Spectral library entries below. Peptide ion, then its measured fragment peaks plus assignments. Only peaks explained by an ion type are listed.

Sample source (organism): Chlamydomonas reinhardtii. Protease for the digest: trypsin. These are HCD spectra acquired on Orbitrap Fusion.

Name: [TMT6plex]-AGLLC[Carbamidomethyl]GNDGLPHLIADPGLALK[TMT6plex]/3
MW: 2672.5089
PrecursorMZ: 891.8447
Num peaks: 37
207.1243 15 int PH-CO
230.1705 8 tag ion
235.1191 21 int PH
301.2067 3 b1
348.2030 7 int LPH
376.2760 14 y1
461.2893 3 int LPHL
471.3146 5 b3
489.3583 8 y2
532.3208 4 int PHLIA
560.4004 9 y3
584.3987 8 b4
647.3513 13 int PHLIAD
717.8724 43 b12++
730.5054 6 y5
737.4545 10 y12++
744.4280 6 b5
774.4144 23 b13++
801.4505 2 b6
827.5568 100 y6
830.9543 13 b14++
866.4772 8 b15++
886.1747 2 precursor-NH3+++
915.4864 3 b7
923.9943 28 b16++
942.5832 15 y7
1013.6285 23 y8
1030.5181 21 b8
1087.5427 29 b9
1126.7047 20 y9
1172.6324 16 a10
1183.5938 2 b10-NH3
1200.6251 65 b10
1239.7988 10 y10
1376.8425 4 y11
1434.7380 2 b12
1473.8982 3 y12
How sure: very strong, 99%